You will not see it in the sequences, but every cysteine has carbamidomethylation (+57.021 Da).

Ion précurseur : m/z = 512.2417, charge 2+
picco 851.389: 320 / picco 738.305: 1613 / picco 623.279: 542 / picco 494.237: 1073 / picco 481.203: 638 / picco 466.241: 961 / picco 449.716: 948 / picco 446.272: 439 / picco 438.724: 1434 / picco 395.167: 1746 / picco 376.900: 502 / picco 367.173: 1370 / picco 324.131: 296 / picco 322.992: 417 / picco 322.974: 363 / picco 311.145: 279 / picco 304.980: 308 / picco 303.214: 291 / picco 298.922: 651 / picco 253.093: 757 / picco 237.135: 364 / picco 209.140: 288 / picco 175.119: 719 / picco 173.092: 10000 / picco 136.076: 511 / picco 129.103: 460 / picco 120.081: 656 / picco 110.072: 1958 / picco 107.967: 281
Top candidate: AADHVEDLPG
P(correct): 99%
Precursor mass error: +1.9 ppm; Matched intensity: 73%; Observed mass: 1022.469 Da; Peptide ends: one end was not made by the enzyme; Residues whose order the peaks leave open: A1-H4, P9-G10
Ion assignments: y2 at 173.09, b4 at 395.17, b5 at 494.24, b6 at 623.28, b7 at 738.31, b8 at 851.39, a4 at 367.17, a5 at 466.24, internal HV-CO at 209.14, internal HV at 237.14, internal DH at 253.09, internal ADH at 324.13, internal DHVE at 481.20, immonium H at 110.07

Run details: The sample analysed here came from Rattus norvegicus. Sample conditions: method: nanoLC-MS/MS, data-dependent acquisition, label-free. Digestion protease: trypsin.